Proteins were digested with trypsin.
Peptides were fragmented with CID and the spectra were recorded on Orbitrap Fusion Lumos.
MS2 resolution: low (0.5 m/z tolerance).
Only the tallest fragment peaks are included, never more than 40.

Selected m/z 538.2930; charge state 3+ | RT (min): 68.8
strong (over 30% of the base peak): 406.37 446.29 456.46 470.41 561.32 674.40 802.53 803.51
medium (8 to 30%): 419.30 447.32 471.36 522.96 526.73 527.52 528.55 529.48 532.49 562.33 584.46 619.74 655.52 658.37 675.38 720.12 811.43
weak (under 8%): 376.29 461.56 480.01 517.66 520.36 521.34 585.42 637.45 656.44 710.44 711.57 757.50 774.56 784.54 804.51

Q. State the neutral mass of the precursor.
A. Multiplying (m/z − 1.00728) by 3 gives a neutral mass of 1611.857 Da.

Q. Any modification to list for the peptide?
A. Yes, specifically a TMT 6/10/11-plex tag on the N-terminus.

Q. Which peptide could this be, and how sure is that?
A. (+229.16)-QIPSFHIDAAER
Estimated confidence: almost certain

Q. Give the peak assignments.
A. b6++ 470.41, y5 561.32, y6 674.40, b5 802.53, y7++ 406.37, y4 446.29, b5 iso1 803.51, y5 iso1 562.33, b7++ 526.73, b4 or b10++ 655.52, y6 iso1 675.38, b8++ 584.46, b11++ 720.12, y7 811.43, y4 iso1 447.32, y11+++ 419.30, parent-H2O+++ 532.49, y8++ 480.01, b5-H2O 784.54, a5 774.56, b4-H2O 637.45

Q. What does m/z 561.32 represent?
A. Peak m/z 561.32 -> y5: the last 5 residues (DAAER), charge 1+.

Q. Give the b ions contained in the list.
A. b5, b6, b7, b8 and b11.

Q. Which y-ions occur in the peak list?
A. y4, y5, y6, y7, y8 and y11.